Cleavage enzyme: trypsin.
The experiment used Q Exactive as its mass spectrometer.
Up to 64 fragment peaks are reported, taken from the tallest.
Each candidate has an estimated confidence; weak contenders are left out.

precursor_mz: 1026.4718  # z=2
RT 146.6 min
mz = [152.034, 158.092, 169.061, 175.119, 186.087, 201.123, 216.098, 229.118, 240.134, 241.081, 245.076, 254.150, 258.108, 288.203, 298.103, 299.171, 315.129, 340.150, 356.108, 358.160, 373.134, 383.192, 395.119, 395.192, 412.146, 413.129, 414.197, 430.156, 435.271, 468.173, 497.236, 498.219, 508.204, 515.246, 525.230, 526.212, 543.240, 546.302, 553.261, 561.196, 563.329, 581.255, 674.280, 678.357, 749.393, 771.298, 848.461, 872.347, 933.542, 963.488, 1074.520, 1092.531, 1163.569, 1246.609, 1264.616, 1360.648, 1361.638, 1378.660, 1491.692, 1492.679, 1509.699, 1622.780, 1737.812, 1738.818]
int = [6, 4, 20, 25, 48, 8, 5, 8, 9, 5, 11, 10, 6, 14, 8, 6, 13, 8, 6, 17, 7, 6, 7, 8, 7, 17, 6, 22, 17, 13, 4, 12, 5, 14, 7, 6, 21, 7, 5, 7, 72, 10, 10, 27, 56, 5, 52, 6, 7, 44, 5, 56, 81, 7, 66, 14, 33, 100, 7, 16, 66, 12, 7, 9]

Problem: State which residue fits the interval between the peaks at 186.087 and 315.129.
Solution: The residue mass of glutamate (E) is 129.043, which matches the gap of 129.042.

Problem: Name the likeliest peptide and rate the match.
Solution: GQEDLMNTAEDVADQFLR - 0.99

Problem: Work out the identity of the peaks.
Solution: 1378.66 y12+, 1163.57 y10+, 563.33 y4+, 1264.62 y11+, 1509.70 y13+, 1092.53 y9+, 749.39 y6+, 848.46 y7+, 186.09 b2+, 963.49 y8+, 1361.64 y12-NH3+, 678.36 y5+, 175.12 y1+, 430.16 b4+, 543.24 b5+, 169.06 b2-NH3+, 435.27 y3+, 358.16 internal EDL, 413.13 b4-NH3+, 1492.68 y13-NH3+, 515.25 a5+, 1360.65 y12-H2O+, 288.20 y2+, 315.13 b3+, 1622.78 y14+, 245.08 internal ED, 674.28 b6+, 1738.82 y15+ M+1, 229.12 internal DL, 340.15 internal EDL-H2O, 298.10 b3-NH3+, 201.12 internal DL-CO, 1491.69 y13-H2O+, 1737.81 y15+, 546.30 y4-NH3+, 1246.61 y11-H2O+, 525.23 b5-H2O+, 373.13 internal QED, 412.15 b4-H2O+, 414.20 internal VADQ, 258.11 internal QE, 526.21 b5-NH3+, 872.35 b8-NH3+, 216.10 internal NT, 1074.52 y9-H2O+, 771.30 b7-NH3+, 158.09 a2+

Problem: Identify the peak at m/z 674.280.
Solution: m/z 674.280 is assigned as b6+, that is, the first 6 residues (GQEDLM), charge 1+.

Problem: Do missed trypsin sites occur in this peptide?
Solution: No missed cleavages.

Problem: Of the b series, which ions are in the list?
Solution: b2, b3, b4, b5 and b6.